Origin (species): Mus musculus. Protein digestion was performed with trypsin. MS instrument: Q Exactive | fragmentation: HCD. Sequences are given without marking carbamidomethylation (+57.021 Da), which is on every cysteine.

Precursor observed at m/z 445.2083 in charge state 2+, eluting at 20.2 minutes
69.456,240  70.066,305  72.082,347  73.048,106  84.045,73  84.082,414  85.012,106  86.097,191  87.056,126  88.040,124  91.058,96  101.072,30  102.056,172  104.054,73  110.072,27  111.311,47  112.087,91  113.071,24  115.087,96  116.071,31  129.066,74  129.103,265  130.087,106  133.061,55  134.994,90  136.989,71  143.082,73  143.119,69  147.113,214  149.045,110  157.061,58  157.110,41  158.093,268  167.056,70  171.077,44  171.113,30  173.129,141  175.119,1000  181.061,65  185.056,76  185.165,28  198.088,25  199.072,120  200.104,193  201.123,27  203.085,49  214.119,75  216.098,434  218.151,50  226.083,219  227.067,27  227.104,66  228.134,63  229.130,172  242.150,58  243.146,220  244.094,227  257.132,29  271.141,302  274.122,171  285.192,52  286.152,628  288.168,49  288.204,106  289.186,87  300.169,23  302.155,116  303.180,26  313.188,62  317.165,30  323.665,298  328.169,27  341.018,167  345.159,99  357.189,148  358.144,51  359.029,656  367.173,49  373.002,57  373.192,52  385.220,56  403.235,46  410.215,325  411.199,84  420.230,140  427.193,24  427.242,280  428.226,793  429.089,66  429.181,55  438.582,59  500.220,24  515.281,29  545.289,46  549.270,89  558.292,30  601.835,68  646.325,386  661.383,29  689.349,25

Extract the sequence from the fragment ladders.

Precursor (2+) at m/z 445.2083: neutral mass 888.402 Da.

Reading from the C-terminal end, the y series starts at water plus a proton (19.018):
y1 147.113: +128.095 = K
y2 218.151: +71.038 = A
y3 289.186: +71.035 = A
y4 420.230: +131.044 = M
y5 549.270: +129.040 = E
y6 646.325: +97.055 = P
How far from the last y ion to MH+? 243.08 = a gap that could be D + Q, or E + N, or G + W

Together the steps give <243.08>PEMAAK, with each open stretch written as its mass.

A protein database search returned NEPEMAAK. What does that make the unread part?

243.08 = NE (calculated 243.086)
Total: 888.401 Da calculated, 888.402 Da from the precursor.

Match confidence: 0.98
Fragment annotation: 147.113 = y1; 218.151 = y2; 289.186 = y3; 420.230 = y4; 549.270 = y5; 646.325 = y6; 323.665 = y6 2+; 244.094 = b2; 129.103 = y1-H2O; 130.087 = y1-NH3; 201.123 = y2-NH3; 226.083 = b2-H2O; 227.067 = b2-NH3; 87.056 = a1; 216.098 = a2; 274.122 = int(MAA); 358.144 = int(PEM); 429.181 = int(PEMA); 500.220 = int(PEMAA); 70.066 = P immonium; 84.045 = E-H2O immonium; 84.082 = K-NH3 immonium; 102.056 = E immonium; 104.054 = M immonium